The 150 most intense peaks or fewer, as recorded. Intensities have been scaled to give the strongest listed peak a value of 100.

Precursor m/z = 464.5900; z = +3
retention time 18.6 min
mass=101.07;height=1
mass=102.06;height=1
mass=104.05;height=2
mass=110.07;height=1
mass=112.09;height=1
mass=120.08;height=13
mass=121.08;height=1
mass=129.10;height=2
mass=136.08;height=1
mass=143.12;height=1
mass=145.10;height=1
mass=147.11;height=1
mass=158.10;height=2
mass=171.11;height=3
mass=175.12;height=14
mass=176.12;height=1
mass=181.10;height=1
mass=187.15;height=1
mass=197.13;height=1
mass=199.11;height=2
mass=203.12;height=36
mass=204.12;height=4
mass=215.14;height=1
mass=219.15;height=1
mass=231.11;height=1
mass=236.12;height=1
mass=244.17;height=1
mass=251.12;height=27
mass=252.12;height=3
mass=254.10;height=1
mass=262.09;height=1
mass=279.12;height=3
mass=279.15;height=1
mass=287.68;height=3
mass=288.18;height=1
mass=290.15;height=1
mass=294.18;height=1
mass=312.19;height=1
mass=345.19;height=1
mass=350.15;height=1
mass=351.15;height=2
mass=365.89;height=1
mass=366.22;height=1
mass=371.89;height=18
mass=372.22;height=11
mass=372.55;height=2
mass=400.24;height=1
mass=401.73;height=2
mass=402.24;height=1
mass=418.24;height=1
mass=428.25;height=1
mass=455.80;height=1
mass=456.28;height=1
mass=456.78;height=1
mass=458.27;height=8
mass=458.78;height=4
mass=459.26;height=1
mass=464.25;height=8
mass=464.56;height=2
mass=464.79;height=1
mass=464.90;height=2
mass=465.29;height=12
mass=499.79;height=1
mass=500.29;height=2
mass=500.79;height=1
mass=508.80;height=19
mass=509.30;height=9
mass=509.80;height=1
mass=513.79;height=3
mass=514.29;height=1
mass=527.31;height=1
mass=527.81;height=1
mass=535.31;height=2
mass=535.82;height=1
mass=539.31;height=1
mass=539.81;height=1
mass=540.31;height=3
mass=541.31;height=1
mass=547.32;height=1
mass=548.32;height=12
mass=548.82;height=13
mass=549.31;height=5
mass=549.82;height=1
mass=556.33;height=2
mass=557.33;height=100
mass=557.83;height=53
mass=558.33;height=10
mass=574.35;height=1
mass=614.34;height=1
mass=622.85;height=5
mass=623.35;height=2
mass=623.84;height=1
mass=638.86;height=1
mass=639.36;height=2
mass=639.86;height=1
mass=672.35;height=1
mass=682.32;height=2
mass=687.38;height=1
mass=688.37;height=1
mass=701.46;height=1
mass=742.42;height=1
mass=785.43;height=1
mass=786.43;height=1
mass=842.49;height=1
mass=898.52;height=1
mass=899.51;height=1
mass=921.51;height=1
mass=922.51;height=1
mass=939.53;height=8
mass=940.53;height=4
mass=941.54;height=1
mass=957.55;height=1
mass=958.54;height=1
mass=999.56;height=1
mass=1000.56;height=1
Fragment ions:
ion	m/z
y1 +R	175.12
y2 +D	290.15
y3 +K	418.24
y4 +R	574.35
y4^2	287.68
y5^2 +D	345.19
y6^2 +L	401.73
y7^2 +L	458.27
y8^2 +T	508.80
y9^2 +P	557.33
y9^3	371.89
y10^2 +M	622.85
b2 +FM	279.12
y3-H2O	400.24
y4-H2O	556.33
y5-NH3	672.35
y6-NH3	785.43
y7-NH3	898.52
y8-NH3	999.56
y8-H2O^2	499.79
y8-NH3^2	500.29
y9-H2O^2	548.32
y9-NH3^2	548.82
y10-NH3^2	614.34
a2	251.12
int PT-CO	171.11
int PT-H2O	181.10
int TL-CO	187.15
int TL-H2O	197.13
int PT	199.11
int TL	215.14
int PTL-H2O	294.18
int PTL	312.19
int PTLLD	540.31
imm M	104.05
imm R-NH3	112.09
imm F	120.08
imm F 13C	121.08
y1 13C	176.12
a2 13C	252.12
y4^2 13C	288.18
y9^3 13C	372.22
y9^3 13C2	372.55
y6^2 13C	402.24
y7^2 13C	458.78
y8-NH3^2 13C	500.79
y8^2 13C	509.30
y8^2 13C2	509.80
int PTLLD 13C	541.31
y9-NH3^2 13C	549.31
y9-NH3^2 13C2	549.82
y9^2 13C	557.83
y9^2 13C2	558.33
y10^2 13C	623.35
y10^2 13C2	623.84
y6-NH3 13C	786.43
y8-NH3 13C	1000.56
Leading candidate: FMPTLLDRKDR (0.99)
PTMs: none; Formula: C61H102N18O17S; Error: +6.5 ppm; Bonds covered: 10 of 10; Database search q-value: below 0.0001; From protein: asparagine synthase (glutamine-hydrolyzing) (DEACI_2460, A0A8S0WZ31); Residues: 473-483

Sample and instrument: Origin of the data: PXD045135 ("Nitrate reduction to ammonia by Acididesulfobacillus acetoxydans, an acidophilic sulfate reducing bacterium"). Sample from Acididesulfobacillus acetoxydans. Recorded for this sample: strain: DSM 29876; material: cells; medium: anoxic basal medium with glycerol and yeast extract; time: mid-exponential phase; treatment: sulfate as electron acceptor (20 mM sulfate). Enzyme: trypsin. These are HCD spectra acquired on Orbitrap Exploris 480.